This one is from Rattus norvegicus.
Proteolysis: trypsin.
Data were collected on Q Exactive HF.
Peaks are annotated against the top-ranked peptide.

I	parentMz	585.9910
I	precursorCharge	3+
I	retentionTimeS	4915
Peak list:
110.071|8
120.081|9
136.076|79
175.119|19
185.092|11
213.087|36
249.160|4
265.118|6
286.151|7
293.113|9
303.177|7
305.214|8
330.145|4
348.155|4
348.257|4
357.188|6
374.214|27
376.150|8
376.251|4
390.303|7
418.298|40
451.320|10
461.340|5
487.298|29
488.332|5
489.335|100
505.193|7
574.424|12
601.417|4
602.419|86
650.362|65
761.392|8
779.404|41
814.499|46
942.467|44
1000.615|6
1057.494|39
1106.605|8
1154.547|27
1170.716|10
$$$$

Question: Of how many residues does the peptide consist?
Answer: 12 residues.

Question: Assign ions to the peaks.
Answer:
175.119,y1 +R
303.177,y2 +Q
374.214,y3 +A
487.298,y4 +L
650.362,y5 +Y
779.404,y6 +E
942.467,y7 +Y
1057.494,y8 +D
1154.547,y9 +P
418.298,b1 +[+304.2071]-L
489.335,b2 +A
602.419,b3 +L
814.499,b5 +PD
1106.605,b7 +YE
286.151,y2-17
357.188,y3-17
761.392,y6-18
390.303,a1
461.340,a2
574.424,a3
185.092,int PD-28
213.087,int PD
265.118,int YE-28
293.113,int YE
376.150,int PDY
505.193,int PDYE
136.076,immonium Y
305.214,whole tag

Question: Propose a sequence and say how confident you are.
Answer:
* [+304.2071]-LALPDYEYLAQR (confidence 0.99)

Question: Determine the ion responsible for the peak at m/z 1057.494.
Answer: The ion y8 accounts for m/z 1057.494: the last 8 residues (DYEYLAQR), charge 1+.

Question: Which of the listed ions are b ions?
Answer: b1, b2, b3, b5 and b7.

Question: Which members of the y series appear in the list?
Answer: y1, y2, y3, y4, y5, y6, y7, y8 and y9.

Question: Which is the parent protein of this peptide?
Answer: Centriolar satellite-associated tubulin polyglutamylase complex regulator 1 (Cstpp1, Q5M9F0), residues 7 to 18.